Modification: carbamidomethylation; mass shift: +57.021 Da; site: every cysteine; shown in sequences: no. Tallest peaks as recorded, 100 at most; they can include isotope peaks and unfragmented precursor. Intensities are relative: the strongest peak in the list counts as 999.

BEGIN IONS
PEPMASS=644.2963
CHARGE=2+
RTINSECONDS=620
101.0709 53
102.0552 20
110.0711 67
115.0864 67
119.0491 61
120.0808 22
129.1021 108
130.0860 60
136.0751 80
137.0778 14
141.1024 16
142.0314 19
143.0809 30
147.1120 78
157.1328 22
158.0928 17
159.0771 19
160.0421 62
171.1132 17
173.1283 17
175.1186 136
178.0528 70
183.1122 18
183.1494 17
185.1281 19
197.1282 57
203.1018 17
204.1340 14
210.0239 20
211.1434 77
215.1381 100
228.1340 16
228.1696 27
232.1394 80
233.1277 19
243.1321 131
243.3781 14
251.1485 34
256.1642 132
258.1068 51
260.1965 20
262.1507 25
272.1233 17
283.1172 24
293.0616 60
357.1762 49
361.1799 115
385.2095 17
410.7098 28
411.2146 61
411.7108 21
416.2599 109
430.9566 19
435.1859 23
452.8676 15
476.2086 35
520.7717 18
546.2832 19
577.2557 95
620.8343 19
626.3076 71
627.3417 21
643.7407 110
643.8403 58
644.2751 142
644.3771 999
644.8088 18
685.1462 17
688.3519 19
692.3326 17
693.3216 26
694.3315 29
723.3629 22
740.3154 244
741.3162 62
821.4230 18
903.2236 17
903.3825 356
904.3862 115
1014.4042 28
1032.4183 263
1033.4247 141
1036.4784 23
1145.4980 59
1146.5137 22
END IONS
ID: AAIEYYTDEGR (near certain, 99%)
Molecular formula: C56H82N14O21
Theoretical neutral mass: 1286.5779 Da
Matched intensity: 44%
Cleavages seen: 9 of 10
Source protein: Alpha-soluble NSF attachment protein (snpA, Q54NP6)
Protein positions: 102-112
Taxon: Dictyostelium discoideum
Precursor neutral mass: 1286.578 Da
Ion assignments: 903.3825 y(7), 1032.4183 y(8), 740.3154 y(6), 1033.4247 y(8) 13C, 175.1186 y(1), 256.1642 b(3), 243.1321 internal-IE, 904.3862 y(7) 13C, 361.1799 y(3), 215.1381 internal-IE-CO, 577.2557 y(5), 136.0751 Y immonium, 232.1394 y(2), 115.0864 a(2), 741.3162 y(6) 13C, 1145.4980 y(9), 476.2086 y(4), 143.0809 b(2), 1014.4042 y(8)-H2O, 228.1696 a(3), 693.3216 b(6)-H2O, 157.1328 internal-AI-CO, 102.0552 E immonium, 185.1281 internal-AI, 385.2095 b(4), 158.0928 y(1)-NH3, 137.0778 Y immonium 13C

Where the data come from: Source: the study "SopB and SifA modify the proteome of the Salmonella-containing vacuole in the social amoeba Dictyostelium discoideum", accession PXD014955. The study's record names Dictyostelium discoideum and Salmonella enterica subsp. enterica serovar Typhimurium str. 14028S. The proteins were cleaved with trypsin. How were the spectra acquired? On Q Exactive, using HCD.